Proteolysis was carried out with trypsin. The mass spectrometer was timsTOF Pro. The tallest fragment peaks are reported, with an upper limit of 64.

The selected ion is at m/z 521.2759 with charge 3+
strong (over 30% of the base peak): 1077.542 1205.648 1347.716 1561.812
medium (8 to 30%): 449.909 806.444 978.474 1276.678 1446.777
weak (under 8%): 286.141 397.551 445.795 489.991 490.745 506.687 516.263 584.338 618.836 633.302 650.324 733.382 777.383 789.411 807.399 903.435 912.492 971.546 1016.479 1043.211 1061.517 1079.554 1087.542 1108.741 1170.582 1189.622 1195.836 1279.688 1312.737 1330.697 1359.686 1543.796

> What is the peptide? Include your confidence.
DVAAKVGDRPGGYTR, very high, 99%

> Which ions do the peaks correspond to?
[(650.324, "y6"), (978.474, "y9 +GDR"), (1077.542, "y10 +V"), (1205.648, "y11 +K"), (1276.678, "y12 +A"), (1347.716, "y13 +A"), (449.909, "y13³⁺"), (1446.777, "y14 +V"), (286.141, "b3 +DVA"), (584.338, "b6 +AKV"), (912.492, "b9 +GDR"), (633.302, "y6-NH3"), (789.411, "y7-NH3"), (903.435, "y8-H2O"), (1330.697, "y13-NH3"), (1561.812, "precursor")]